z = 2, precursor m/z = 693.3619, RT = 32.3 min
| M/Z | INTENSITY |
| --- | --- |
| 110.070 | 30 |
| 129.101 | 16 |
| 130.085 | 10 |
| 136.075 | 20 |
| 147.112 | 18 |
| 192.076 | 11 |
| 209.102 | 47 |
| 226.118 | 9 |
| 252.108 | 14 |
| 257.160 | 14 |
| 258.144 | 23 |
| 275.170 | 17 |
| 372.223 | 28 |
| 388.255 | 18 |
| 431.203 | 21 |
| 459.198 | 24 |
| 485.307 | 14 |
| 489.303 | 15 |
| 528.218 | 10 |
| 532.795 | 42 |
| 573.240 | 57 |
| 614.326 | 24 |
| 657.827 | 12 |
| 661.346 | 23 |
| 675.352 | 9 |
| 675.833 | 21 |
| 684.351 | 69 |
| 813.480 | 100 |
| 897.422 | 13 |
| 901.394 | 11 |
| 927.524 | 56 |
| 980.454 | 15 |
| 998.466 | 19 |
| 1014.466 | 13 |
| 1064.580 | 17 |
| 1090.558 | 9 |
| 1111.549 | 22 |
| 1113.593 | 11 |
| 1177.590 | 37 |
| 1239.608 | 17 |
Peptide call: GTYHNPNLTLQK (99%)
PTMs: none; Precursor error: -0.5 ppm; Share of listed intensity explained: 72%; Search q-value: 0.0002
Fragment ions:
110.070 imm H
129.101 y1-H2O
130.085 y1-NH3
136.075 imm Y
147.112 y1
252.108 internal-HN
257.160 y2-H2O
258.144 y2-NH3
275.170 y2
388.255 y3
431.203 a4
459.198 b4
489.303 y4
532.795 y9^2+
573.240 b5
614.326 y10^2+
684.351 prec-H2O^2+
813.480 y7
897.422 b8
927.524 y8
980.454 b9-H2O
998.466 b9
1064.580 y9
1111.549 b10
1239.608 b11

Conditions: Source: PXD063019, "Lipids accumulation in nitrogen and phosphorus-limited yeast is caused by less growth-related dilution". The study covers Yarrowia lipolytica and Rhodotorula toruloides. Recorded for this sample: strain: IFO0880; material: cells; method: label-free data-dependent acquisition, Orbitrap Fusion Lumos. The protein sample was treated with trypsin for digestion. Peptides were fragmented with HCD.